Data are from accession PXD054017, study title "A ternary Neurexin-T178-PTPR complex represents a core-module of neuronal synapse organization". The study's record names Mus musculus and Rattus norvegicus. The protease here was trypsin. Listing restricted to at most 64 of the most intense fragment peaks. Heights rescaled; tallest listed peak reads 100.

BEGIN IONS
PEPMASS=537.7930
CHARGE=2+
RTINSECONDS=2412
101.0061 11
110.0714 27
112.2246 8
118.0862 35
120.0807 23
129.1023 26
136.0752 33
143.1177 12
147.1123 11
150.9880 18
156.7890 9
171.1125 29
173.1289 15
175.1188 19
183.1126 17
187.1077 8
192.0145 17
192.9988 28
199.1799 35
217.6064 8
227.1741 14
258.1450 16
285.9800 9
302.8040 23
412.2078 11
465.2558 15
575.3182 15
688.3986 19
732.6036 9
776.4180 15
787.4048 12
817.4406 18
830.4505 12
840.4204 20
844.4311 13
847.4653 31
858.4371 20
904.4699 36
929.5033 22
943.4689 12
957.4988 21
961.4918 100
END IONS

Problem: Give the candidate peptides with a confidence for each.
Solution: {"LGSEIRDSVV": "near certain"}

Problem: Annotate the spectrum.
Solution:
  118.0862 y1+
  143.1177 a2+
  171.1125 b2+
  187.1077 int. SV
  258.1450 b3+
  575.3182 y5+
  688.3986 y6+
  817.4406 y7+
  840.4204 b8-H2O+
  858.4371 b8+
  904.4699 y8+
  929.5033 a9+
  957.4988 b9+
  961.4918 y9+

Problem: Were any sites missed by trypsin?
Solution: Count: 1. Location: after R6.